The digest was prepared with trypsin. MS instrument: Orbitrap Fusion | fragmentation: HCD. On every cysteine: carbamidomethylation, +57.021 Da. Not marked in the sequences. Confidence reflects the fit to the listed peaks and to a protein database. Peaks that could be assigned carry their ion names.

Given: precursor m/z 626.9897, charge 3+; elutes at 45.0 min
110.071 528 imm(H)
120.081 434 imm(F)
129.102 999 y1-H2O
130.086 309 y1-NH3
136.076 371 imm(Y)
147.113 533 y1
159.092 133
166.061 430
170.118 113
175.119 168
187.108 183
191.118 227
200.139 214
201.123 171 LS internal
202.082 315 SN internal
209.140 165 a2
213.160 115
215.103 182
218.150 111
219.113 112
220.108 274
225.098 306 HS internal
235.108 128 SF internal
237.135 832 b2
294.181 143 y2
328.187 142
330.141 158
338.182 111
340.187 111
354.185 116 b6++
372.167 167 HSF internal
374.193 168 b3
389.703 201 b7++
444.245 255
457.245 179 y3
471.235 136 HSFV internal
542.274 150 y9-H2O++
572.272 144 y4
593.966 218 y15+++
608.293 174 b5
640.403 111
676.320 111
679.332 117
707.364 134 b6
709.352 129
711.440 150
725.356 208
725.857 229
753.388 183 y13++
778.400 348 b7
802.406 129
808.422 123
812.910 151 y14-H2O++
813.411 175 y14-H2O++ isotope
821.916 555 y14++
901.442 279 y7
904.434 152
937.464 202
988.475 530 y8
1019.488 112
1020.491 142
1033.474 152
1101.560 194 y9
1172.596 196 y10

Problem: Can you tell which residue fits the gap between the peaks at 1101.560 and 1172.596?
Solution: The two peaks differ by 71.036; this matches alanine (A), residue mass 71.037.

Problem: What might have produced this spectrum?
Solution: VHHSFVALSSNKDYFK (99%)